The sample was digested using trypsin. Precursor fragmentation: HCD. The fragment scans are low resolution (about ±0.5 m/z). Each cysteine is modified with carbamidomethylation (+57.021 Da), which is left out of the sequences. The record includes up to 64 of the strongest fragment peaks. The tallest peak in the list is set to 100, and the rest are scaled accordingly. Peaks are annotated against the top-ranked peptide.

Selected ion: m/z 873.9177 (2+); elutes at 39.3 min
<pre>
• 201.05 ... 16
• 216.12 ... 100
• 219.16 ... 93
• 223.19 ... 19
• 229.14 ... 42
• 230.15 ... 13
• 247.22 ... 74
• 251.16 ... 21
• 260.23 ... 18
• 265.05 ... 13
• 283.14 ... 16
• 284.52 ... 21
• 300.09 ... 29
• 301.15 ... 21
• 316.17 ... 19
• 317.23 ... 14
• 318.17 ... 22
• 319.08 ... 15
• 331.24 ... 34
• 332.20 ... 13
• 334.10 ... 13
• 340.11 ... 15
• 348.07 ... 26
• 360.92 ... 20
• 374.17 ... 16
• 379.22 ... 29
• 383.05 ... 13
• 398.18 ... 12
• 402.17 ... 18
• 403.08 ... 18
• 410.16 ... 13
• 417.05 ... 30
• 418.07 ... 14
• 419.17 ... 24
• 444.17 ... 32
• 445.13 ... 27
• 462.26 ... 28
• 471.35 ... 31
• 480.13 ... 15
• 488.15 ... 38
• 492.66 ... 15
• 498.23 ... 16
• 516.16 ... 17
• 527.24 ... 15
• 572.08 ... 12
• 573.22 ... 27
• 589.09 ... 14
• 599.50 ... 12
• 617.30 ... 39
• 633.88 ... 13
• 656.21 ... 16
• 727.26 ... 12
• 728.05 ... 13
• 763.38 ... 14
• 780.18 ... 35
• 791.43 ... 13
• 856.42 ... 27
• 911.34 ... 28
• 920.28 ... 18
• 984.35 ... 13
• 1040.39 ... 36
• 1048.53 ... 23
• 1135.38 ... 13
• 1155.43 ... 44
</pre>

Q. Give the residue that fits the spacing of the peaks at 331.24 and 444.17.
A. Observed difference: 112.93. Matching residue: leucine or isoleucine (L/I). Residue mass: 113.08.

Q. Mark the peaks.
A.
260.23: y2
331.24: y3
444.17: y4
573.22: y5
791.43: y7
920.28: y8
1048.53: y10
1135.38: y11
247.22: b2
410.16: b3
229.14: b2-H2O
219.16: a2

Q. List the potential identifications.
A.
1. VFYSDSGAEAM[Oxidation]EIALK (confidence 0.99)

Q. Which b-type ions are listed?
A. b2 and b3.

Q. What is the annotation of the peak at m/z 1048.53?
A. m/z 1048.53 corresponds to y10, i.e. the last 10 residues (GAEAMEIALK), charge 1+.